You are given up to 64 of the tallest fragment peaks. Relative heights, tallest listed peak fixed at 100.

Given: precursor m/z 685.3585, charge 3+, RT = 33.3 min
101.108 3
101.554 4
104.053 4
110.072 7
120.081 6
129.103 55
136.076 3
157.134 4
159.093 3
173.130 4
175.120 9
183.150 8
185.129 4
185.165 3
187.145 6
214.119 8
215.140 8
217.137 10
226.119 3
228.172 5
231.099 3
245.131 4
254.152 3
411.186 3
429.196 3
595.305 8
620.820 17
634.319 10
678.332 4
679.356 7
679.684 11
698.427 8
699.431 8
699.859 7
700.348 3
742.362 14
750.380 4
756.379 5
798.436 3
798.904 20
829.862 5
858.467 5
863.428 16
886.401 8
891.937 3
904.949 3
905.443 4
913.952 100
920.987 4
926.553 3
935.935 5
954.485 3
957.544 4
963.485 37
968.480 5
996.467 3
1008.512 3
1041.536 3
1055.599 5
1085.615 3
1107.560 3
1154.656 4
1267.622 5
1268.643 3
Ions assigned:
* 175.120 = y1
* 595.305 = y5
* 620.820 = y10^2+
* 678.332 = y11^2+
* 742.362 = y12^2+
* 798.904 = y13^2+
* 863.428 = y14^2+
* 913.952 = y15^2+
* 963.485 = y16^2+
* 228.172 = b2
* 904.949 = y15-H2O^2+
* 905.443 = y15-NH3^2+
* 954.485 = y16-H2O^2+
* 101.108 = a1
* 679.356 = precursor-H2O^3+
* 679.684 = precursor-NH3^3+
* 231.099 = internal TE
* 104.053 = M immonium
* 120.081 = F immonium
Best match: KVTEIQDNLFRDAFAMR, probability 99%
Mods: none
Share of listed intensity explained: 51%
Bonds covered: 9 of 16
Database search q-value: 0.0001
From protein: Methyl-accepting chemotaxis protein (DVU_1857, Q72AY3)
Taxon: Nitratidesulfovibrio vulgaris
Measured neutral mass: 2053.054 Da
Stretches of unproven order: N8-D12, A13-M16

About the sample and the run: The study covers Nitratidesulfovibrio vulgaris str. Hildenborough and Methanococcus maripaludis S2. Proteolysis was carried out with trypsin. Run on Orbitrap Exploris 480, fragmented with HCD.